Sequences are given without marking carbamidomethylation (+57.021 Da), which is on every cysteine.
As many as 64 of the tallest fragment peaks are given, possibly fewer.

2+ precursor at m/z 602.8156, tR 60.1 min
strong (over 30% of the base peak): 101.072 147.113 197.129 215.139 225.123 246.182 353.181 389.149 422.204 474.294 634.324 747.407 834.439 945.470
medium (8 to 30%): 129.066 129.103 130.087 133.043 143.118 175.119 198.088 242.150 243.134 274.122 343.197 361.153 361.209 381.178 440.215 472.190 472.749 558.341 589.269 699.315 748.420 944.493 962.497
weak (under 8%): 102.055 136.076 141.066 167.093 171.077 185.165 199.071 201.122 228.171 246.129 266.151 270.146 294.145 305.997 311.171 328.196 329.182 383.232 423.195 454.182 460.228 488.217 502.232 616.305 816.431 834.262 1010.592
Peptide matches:
- ELQSLCLDVK, probability 0.99
Calculated mass: 1203.6169 Da; Mass error: -0.2 ppm; Source protein: DNA-directed RNA polymerase subunit beta (rpoB, Q18CF1); Protein positions: 1147-1156
Assigned peaks: [(101.072, "Imm-Q"), (102.055, "a1"), (129.103, "y1-H2O"), (130.087, "y1-NH3"), (133.043, "Imm-C(cam)"), (147.113, "y1"), (201.122, "SL internal"), (215.139, "a2"), (225.123, "b2-H2O"), (228.171, "y2-H2O"), (242.150, "LQ internal"), (243.134, "b2"), (246.129, "LC-CO internal"), (246.182, "y2"), (274.122, "LC internal"), (311.171, "LQS-H2O internal"), (329.182, "LQS internal"), (343.197, "a3"), (353.181, "b3-H2O"), (361.153, "SLC internal"), (361.209, "y3"), (389.149, "CLD internal"), (440.215, "b4-H2O"), (472.749, "y8-H2O(2+)"), (474.294, "y4"), (488.217, "CLDV internal"), (502.232, "LCLD internal"), (634.324, "y5"), (747.407, "y6"), (816.431, "y7-H2O"), (834.439, "y7"), (944.493, "y8-H2O"), (945.470, "y8-NH3"), (962.497, "y8")]

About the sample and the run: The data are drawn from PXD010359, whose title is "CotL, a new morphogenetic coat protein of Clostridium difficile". The sample was prepared from Clostridioides difficile 630. Sample details: strain: 630; material: spores; extract: total spore proteins, urea 8 M. The protease used was trypsin. MS instrument: Q Exactive HF | fragmentation: HCD.